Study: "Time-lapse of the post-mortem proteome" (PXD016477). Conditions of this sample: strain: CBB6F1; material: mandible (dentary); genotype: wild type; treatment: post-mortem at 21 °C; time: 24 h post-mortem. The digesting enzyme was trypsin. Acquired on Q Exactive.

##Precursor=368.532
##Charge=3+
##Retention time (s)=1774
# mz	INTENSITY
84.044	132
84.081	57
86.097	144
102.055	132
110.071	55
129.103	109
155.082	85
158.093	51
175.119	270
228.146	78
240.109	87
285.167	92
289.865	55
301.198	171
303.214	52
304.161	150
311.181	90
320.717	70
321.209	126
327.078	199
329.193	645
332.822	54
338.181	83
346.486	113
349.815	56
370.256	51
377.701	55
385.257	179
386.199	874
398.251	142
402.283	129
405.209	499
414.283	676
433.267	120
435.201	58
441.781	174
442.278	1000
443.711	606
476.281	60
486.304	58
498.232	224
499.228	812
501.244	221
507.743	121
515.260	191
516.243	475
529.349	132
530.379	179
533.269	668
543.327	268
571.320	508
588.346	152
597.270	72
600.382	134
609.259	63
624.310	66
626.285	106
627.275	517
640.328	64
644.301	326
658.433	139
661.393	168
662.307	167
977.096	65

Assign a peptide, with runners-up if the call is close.
  RATLEQTER, 99%

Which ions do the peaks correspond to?
  442.28 b4
  414.28 a4
  533.27 y4
  329.19 b3
  571.32 b5
  405.21 y3
  516.24 y4-NH3
  644.30 y5-H2O
  175.12 y1
  543.33 a5
  515.26 y4-H2O
  301.20 a3
  662.31 y5
  304.16 y2
  86.10 immonium L/I
  102.06 immonium E
  84.04 immonium E-H2O
  311.18 b3-H2O
  228.15 b2
  158.09 y1-NH3

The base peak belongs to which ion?
At m/z 442.278 the ion is b4, which denotes the first 4 residues (RATL), charge 1+.

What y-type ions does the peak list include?
y1, y2, y3, y4 and y5.

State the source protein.
Myosin-2 (Myh2, G3UW82), residues 1696 to 1704; the same sequence is also encoded elsewhere (other genes: 3).

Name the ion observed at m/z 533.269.
The ion observed at m/z 533.269 is y4. It represents the last 4 residues (QTER), charge 1+.